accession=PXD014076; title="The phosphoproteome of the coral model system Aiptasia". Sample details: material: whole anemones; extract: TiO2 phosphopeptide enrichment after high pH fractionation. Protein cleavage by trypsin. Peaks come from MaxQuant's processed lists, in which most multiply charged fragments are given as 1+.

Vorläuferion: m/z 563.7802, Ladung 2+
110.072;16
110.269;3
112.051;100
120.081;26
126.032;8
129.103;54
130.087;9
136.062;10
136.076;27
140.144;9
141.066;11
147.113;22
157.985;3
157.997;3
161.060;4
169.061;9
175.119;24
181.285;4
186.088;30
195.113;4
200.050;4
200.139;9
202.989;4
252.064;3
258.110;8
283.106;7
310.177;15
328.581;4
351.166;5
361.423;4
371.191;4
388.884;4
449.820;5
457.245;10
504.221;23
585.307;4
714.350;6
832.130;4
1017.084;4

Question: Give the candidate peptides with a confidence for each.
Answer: ANNLEQFYK
Match confidence: very high

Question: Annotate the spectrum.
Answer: 120.081 -> immonium F, 129.103 -> y(1)-H2O, 130.087 -> y(1)-NH3, 136.076 -> immonium Y, 147.113 -> y(1), 169.061 -> b(2)-NH3, 186.088 -> b(2), 283.106 -> b(3)-NH3, 310.177 -> y(2), 371.191 -> internal LEQ, 457.245 -> y(3), 585.307 -> y(4), 714.350 -> y(5)

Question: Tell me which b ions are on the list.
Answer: b2.